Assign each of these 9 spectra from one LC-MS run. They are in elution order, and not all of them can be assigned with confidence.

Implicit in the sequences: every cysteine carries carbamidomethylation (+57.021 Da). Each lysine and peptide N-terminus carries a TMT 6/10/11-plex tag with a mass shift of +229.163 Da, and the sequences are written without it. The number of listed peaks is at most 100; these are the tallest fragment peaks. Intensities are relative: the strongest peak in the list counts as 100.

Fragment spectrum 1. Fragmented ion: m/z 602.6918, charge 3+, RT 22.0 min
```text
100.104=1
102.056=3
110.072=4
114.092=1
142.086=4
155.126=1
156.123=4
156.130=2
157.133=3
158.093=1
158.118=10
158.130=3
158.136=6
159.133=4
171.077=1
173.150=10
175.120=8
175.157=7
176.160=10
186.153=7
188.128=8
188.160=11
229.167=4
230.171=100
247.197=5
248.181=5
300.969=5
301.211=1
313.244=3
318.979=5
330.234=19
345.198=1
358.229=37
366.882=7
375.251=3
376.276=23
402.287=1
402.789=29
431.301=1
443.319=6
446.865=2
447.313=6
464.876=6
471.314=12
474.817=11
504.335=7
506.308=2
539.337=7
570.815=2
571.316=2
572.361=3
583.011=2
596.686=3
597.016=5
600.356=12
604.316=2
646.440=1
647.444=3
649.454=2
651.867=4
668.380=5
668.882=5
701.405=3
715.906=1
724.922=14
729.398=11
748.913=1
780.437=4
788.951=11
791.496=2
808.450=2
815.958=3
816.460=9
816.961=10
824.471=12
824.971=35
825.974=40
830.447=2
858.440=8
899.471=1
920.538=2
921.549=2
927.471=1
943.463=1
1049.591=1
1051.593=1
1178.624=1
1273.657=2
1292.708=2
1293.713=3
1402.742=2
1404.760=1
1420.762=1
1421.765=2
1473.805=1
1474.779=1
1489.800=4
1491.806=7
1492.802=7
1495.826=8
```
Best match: QELEESKQK - 60% or QLEEESKQK - 15% or none of these - 25%
The peaks leave doubt about the order of one residue pair.
Fragment ions (top candidate):
102.056 → E immonium
230.171 → cleaved tag
330.234 → a1
358.229 → b1
376.276 → y1
431.301 → y3²⁺
474.817 → y4²⁺
504.335 → y2
539.337 → y5²⁺
572.361 → a3
596.686 → p-H2O³⁺
597.016 → p-NH3³⁺
600.356 → b3
651.867 → b7²⁺
701.405 → a4
724.922 → y8²⁺
729.398 → b4
830.447 → a5
858.440 → b5
927.471 → b6-H2O

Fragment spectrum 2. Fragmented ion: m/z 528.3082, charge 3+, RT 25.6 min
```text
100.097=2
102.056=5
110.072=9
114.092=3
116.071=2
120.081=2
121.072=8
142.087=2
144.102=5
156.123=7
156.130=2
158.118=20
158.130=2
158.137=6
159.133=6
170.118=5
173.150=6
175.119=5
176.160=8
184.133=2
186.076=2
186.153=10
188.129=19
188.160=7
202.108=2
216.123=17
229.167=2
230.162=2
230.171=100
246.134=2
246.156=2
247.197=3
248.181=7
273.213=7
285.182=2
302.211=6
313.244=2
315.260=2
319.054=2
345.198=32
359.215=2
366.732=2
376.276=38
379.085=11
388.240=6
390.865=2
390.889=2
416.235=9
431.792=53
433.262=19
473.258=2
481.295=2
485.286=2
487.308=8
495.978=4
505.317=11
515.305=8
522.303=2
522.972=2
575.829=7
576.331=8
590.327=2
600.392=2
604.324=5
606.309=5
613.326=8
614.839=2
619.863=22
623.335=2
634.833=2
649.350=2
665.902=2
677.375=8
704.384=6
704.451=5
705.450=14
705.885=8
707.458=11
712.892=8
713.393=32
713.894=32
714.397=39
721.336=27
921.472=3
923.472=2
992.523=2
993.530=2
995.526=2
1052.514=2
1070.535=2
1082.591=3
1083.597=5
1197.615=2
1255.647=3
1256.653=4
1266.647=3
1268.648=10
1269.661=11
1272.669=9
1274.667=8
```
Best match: DAW[Trp->Kynurenin]DKEK - 90%
Fragment ions:
102.056 → E immonium
230.171 → cleaved tag
345.198 → b1
376.276 → y1
388.240 → a2
416.235 → b2
431.792 → y3²⁺
487.308 → y2-H2O
505.317 → y2
522.303 → p-H2O³⁺
575.829 → y5-NH3²⁺
576.331 → y5-NH3²⁺ isotope
604.324 → b6²⁺
606.309 → b3
619.863 → y6²⁺
721.336 → b4

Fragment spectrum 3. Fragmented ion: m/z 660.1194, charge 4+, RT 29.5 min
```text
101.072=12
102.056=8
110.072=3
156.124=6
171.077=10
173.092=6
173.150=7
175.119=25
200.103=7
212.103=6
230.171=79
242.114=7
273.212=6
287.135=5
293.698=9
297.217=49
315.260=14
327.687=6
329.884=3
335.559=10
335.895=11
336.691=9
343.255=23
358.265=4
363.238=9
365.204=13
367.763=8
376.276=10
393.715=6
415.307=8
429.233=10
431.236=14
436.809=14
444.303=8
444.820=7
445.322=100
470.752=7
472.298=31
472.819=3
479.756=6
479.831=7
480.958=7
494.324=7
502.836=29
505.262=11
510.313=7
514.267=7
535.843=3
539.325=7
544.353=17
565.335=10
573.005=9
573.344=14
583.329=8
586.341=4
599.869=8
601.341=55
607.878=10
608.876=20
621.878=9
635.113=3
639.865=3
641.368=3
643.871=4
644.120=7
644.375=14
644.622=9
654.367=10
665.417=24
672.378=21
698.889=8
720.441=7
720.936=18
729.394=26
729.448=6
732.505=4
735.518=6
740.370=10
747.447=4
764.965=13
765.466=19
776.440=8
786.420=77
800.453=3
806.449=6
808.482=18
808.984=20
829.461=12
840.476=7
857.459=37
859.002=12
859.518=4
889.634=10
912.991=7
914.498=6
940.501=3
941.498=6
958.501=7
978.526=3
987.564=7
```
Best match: LEEAGGATSAQIEM[Oxidation]N[Deamidated]KKR - 98%
Fragment ions:
101.072 → Q immonium
102.056 → E immonium
173.092 → int AT
175.119 → y1
200.103 → int AQ
230.171 → cleaved tag
287.135 → int SAQ
297.217 → y3³⁺
315.260 → a1
335.559 → y4³⁺
335.895 → y4³⁺ isotope
343.255 → b1
436.809 → y3-NH3²⁺
444.303 → a2
445.322 → y3²⁺
472.298 → b2
494.324 → y4-NH3²⁺
502.836 → y4²⁺
573.344 → a3
583.329 → b3-H2O
601.341 → b3
644.120 → p-CH4SO⁴⁺
644.375 → p-CH4SO⁴⁺ isotope
644.622 → p-CH4SO⁴⁺ 2nd isotope
654.367 → b4-H2O
672.378 → b4
729.394 → b5
786.420 → b6
808.482 → y10-CH4SO²⁺
808.984 → y10-CH4SO²⁺ isotope
829.461 → a7
840.476 → y10²⁺
857.459 → b7
889.634 → y3
940.501 → b8-H2O
958.501 → b8

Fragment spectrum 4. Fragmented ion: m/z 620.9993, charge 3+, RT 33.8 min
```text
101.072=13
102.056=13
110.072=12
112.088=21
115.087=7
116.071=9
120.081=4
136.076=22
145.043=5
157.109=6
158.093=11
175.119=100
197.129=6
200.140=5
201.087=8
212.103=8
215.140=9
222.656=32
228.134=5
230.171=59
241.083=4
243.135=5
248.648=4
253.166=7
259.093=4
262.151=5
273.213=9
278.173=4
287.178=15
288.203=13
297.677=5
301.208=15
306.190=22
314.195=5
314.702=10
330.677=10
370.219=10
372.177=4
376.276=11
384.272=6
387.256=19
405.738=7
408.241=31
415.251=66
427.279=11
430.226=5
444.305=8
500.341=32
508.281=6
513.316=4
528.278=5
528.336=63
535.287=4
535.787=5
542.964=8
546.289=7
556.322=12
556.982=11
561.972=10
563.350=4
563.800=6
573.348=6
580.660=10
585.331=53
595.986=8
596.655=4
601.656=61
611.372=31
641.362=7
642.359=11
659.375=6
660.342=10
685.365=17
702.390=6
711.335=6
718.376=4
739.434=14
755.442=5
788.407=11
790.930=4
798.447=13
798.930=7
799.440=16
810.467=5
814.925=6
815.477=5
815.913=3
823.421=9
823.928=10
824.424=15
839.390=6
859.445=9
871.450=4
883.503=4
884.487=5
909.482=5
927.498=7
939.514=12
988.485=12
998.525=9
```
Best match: HEAM[Oxidation]ITDLEERLR selected as M+3 - 95%
Fragment ions:
102.056 → E immonium
110.072 → H immonium
112.088 → R-NH3 immonium
157.109 → y1-H2O
158.093 → y1-NH3
175.119 → y1
222.656 → y3²⁺
230.171 → cleaved tag
278.173 → y4-H2O²⁺
287.178 → y4²⁺
288.203 → y2
372.177 → int LEE
408.241 → y6²⁺
427.279 → y3-NH3
444.305 → y3
528.278 → int LEER
556.322 → y4-NH3
573.348 → y4
685.365 → y5-NH3
702.390 → y5
798.447 → y6-NH3
815.477 → y6

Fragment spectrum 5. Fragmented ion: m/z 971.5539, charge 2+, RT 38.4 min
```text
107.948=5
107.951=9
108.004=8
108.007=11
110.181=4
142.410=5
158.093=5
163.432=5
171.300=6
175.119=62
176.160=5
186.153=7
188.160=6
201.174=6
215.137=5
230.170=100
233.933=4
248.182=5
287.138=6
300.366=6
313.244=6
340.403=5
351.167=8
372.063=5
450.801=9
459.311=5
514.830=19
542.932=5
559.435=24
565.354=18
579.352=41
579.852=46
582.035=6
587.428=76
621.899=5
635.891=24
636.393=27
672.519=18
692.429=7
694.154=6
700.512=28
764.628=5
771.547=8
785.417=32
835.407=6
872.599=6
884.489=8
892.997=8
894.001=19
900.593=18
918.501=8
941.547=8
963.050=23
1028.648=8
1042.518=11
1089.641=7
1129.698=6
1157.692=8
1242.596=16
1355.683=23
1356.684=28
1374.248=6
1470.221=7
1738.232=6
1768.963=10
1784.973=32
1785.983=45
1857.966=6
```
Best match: KIAEQELLD[Dehydrated]ASER - 55% or KIAEQELLDAS[Dehydrated]ER - 25% or none of these - 20%
The doubt is over which residue is modified.
Fragment ions (top candidate):
158.093 → y1-NH3
175.119 → y1
230.170 → cleaved tag
287.138 → y2-NH3
559.435 → a1
579.352 → b6²⁺
579.852 → b6²⁺ isotope
587.428 → b1
635.891 → b7²⁺
636.393 → b7²⁺ isotope
672.519 → a2
692.429 → b8²⁺
700.512 → b2
771.547 → b3
785.417 → y7
872.599 → a4
884.489 → b12²⁺
900.593 → b4
963.050 → p-NH3²⁺
1028.648 → b5
1042.518 → y9
1129.698 → a6
1157.692 → b6
1242.596 → y11
1355.683 → y12
1356.684 → y12 isotope

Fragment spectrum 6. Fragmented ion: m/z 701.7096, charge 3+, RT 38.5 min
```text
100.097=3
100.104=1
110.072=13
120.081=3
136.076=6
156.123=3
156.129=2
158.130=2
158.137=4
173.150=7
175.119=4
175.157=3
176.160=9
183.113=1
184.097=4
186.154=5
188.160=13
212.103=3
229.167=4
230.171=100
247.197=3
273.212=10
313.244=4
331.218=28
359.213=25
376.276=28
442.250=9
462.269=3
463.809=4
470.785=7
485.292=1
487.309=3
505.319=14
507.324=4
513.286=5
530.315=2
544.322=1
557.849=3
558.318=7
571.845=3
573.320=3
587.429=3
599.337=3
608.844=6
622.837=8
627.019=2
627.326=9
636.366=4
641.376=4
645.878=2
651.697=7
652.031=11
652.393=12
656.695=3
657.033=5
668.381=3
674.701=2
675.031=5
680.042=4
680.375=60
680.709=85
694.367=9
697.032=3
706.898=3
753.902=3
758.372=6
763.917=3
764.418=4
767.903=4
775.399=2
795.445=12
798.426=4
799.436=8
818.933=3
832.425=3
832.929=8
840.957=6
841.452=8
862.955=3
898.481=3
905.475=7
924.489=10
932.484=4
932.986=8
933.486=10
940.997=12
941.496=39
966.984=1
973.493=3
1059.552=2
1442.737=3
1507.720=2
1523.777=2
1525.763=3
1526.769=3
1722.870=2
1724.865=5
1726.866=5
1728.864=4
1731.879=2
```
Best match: EM[Oxidation]ANMKEE[Methyl]FEK - 85% or none of these - 15%
Fragment ions:
120.081 → F immonium
230.171 → cleaved tag
331.218 → a1
359.213 → b1
376.276 → y1
442.250 → b2-CH4SO
487.309 → y2-H2O
505.319 → y2
513.286 → b3-CH4SO
627.326 → b4-CH4SO
641.376 → y6²⁺
652.393 → y3
680.375 → p-CH4SO³⁺
680.709 → p-CH4SO³⁺ isotope
706.898 → y7²⁺
758.372 → b5-CH4SO
763.917 → y8²⁺
764.418 → y8²⁺ isotope
795.445 → y4
799.436 → y9²⁺
924.489 → y5

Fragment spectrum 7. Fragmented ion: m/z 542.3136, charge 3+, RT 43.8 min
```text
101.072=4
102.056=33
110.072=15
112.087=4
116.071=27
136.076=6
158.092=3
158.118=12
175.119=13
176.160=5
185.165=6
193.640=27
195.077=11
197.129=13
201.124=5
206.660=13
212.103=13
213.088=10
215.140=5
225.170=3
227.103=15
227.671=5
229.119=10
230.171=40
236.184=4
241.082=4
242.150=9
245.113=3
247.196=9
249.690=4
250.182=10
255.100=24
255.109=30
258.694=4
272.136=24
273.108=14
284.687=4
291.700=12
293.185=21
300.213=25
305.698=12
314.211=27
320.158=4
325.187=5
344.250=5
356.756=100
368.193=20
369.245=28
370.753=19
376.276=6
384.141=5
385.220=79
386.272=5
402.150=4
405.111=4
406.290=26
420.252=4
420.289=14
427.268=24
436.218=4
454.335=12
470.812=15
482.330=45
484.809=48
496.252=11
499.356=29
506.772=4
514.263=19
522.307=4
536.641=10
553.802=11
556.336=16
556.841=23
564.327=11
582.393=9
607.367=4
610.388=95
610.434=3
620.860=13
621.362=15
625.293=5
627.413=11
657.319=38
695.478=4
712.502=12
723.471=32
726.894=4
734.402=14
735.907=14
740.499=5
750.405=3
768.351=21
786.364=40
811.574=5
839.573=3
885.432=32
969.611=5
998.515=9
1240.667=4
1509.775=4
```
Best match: RIQLLEEELD[Dehydrated]R - 90%
Fragment ions:
101.072 → Q immonium
102.056 → E immonium
112.087 → R-NH3 immonium
158.092 → y1-NH3
175.119 → y1
193.640 → b1²⁺
230.171 → cleaved tag
250.182 → b2²⁺
255.109 → y2-NH3
272.136 → y2
305.698 → b3-NH3²⁺
314.211 → b3²⁺
368.193 → y3-NH3
370.753 → b4²⁺
385.220 → y3
386.272 → b1
482.330 → b2-NH3
496.252 → y4-H2O
499.356 → b2
514.263 → y4
536.641 → p-NH3³⁺
556.336 → b7²⁺
610.388 → b3-NH3
620.860 → b8²⁺
621.362 → b8²⁺ isotope
625.293 → y5-H2O
627.413 → b3
712.502 → a4
723.471 → b4-NH3
740.499 → b4
885.432 → y7
998.515 → y8

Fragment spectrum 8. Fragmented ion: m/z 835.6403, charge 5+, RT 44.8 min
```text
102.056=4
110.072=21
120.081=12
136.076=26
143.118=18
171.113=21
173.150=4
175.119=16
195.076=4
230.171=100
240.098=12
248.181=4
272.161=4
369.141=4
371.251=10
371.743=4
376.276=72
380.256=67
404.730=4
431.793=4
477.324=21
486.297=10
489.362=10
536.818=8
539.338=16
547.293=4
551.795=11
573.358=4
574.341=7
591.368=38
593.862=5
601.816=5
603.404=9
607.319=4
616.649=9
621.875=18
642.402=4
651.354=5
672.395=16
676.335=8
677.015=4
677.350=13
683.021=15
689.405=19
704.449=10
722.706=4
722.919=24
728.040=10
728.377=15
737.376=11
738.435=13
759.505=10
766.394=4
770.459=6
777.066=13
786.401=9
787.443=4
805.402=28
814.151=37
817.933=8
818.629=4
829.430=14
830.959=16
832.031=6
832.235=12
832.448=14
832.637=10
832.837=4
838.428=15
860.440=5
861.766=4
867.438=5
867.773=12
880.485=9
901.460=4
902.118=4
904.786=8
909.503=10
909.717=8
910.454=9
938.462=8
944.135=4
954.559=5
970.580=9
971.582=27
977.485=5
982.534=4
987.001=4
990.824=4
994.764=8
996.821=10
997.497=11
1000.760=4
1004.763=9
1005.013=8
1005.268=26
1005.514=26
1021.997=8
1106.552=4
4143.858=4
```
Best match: ME[Methyl]AAHSKSTE[Methyl]ECLSYFGVSETTGLTPDQVKR - 10% or ME[Methyl]AAHSKSTEE[Methyl]CLSYFGVSETTGLTPDQVKR - 10% or MEAAHSKSTE[Methyl]E[Methyl]CLSYFGVSETTGLTPDQVKR - 10% or none of these - 70%
The doubt is over which residue is modified.
Fragment ions (top candidate):
102.056 → E immonium
110.072 → H immonium
120.081 → F immonium
136.076 → Y immonium
175.119 → y1
230.171 → cleaved tag
272.161 → int TGL
371.743 → y4-NH3²⁺
380.256 → y4²⁺
486.297 → y6²⁺
536.818 → y7²⁺
616.649 → b12³⁺
621.875 → y9²⁺
672.395 → y10²⁺
689.405 → int KSTE[Methyl]
722.919 → y11²⁺
759.505 → y4
787.443 → y12²⁺
830.959 → y13²⁺
832.031 → p-H2O⁵⁺
832.235 → p-NH3⁵⁺
867.773 → b19³⁺
880.485 → y14²⁺
954.559 → y6-NH3
971.582 → y6
982.534 → y16²⁺

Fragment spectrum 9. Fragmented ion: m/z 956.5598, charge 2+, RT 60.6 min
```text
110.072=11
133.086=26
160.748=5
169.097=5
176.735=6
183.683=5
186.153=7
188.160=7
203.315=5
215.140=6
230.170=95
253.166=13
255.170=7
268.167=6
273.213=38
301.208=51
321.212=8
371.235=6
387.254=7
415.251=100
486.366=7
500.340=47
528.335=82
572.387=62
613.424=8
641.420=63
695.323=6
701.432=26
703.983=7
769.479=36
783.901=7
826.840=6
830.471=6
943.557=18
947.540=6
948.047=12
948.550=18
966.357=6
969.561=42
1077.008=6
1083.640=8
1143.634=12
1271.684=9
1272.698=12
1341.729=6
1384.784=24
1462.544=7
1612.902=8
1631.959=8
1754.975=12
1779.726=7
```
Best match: no reliable match

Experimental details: This sample is of Mus musculus origin. The sample: strain: C57BL/6 background; material: tibialis anterior muscle; health: mixed: healthy and Duchenne muscular dystrophy models; time: 16 weeks of age; multiplexed genotypes: wild type, mdx, mdx52 (3 mice each); fraction: IEF fraction 72. The digestion used trypsin. Spectra were acquired by HCD fragmentation; the instrument was Q Exactive.